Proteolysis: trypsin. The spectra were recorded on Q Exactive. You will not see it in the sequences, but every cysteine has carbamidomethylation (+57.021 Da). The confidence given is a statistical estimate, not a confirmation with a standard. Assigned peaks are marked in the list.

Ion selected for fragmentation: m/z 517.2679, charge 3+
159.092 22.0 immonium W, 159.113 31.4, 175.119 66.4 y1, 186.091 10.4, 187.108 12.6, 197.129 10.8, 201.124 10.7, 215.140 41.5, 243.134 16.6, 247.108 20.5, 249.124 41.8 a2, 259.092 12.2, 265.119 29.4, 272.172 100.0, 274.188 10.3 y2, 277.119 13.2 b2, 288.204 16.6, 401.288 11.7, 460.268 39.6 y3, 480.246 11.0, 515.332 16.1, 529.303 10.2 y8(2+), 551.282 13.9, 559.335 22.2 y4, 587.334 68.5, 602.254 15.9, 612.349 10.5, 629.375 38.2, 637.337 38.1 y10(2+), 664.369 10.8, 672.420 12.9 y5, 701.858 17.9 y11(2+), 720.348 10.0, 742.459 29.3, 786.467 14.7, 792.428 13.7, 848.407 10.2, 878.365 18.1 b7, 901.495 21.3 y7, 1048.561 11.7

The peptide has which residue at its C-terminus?
That is arginine (R).

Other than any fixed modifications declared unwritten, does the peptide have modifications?
No, none.

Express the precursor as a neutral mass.
1548.782 Da, found by subtracting 1.00728 from the m/z and multiplying the difference by 3.

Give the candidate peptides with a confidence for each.
FETDRNDLVWVR (high, 99%)